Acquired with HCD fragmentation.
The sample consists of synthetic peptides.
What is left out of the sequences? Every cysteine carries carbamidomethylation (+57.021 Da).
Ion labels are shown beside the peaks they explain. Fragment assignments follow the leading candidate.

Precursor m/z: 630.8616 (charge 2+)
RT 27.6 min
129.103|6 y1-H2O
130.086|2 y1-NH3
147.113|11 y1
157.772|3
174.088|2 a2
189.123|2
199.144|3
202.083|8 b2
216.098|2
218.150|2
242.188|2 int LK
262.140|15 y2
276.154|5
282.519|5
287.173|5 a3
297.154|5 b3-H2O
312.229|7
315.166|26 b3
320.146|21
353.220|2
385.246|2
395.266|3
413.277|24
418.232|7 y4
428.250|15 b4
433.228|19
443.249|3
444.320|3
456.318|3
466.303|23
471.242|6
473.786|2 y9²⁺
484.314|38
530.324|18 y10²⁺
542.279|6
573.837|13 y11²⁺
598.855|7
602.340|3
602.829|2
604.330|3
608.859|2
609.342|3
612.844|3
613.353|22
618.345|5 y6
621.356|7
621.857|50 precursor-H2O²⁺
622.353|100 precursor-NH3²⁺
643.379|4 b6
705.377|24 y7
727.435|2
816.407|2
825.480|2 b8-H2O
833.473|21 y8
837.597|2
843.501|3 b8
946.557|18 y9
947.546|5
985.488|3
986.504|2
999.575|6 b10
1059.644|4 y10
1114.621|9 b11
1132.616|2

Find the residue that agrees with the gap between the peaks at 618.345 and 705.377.
The spacing comes out at 87.032. That corresponds to serine (S), residue mass 87.032.

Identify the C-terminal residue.
Lysine (K)

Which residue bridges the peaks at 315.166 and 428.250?
The gap is 113.084, which matches leucine or isoleucine (L/I), residue mass 113.084.

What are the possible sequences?
- NSLLKSSIGVDK [0.99]

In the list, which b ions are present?
b2, b3, b4, b6, b8, b10 and b11.

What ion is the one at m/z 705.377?
m/z: 705.377 | Ion: y7 | Description: the last 7 residues (SSIGVDK), charge 1+

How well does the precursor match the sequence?
The m/z should be 630.8615 in theory, so the error is +0.1 ppm.

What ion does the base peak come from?
The ion observed at m/z 622.353 is precursor-NH3²⁺. It represents the whole peptide after loss of ammonia.